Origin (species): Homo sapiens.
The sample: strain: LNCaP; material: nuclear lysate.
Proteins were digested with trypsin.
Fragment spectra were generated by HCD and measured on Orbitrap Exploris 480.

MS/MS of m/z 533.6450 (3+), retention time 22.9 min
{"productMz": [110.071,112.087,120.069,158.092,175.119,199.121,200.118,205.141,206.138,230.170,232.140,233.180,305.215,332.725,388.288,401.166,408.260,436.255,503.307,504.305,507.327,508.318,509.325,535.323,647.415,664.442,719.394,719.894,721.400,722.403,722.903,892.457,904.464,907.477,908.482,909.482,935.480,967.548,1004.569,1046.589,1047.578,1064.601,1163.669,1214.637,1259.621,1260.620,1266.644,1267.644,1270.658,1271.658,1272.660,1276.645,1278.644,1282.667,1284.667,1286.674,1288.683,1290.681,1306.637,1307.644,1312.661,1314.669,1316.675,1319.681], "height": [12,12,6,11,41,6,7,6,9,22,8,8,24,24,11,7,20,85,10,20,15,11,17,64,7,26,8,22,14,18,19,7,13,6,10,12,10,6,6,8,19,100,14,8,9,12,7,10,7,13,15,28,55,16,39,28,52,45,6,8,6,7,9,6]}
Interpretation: [TMTpro]-MVPTSDK[TMTpro]GR
Conf.: 99%
Competing matches: nothing close
Modifications: a TMTpro tag on the N-terminus and a TMTpro tag on K7; Formula: C56[13C]14H121N15[15N]4O20S; Bonds covered: 6 of 8; From protein: Elongation factor 2 (EEF2, P13639); Residues: 401-409; Species: Homo sapiens; Neutral mass: 1597.913 Da; Order not shown by the fragments: T4-D6
Marked peaks: immonium R-17 112.09 | y1-17 158.09 | y1 175.12 | y2 232.14 | cleaved tag 305.22 | y3^2 332.73 | int(PTSD) 401.17 | a1 408.26 | b1 436.26 | a2 507.33 | b2 535.32 | y3-17 647.42 | y3 664.44 | b6 935.48 | y6 967.55 | y7-18 1046.59 | y7-17 1047.58 | y7 1064.60 | y8 1163.67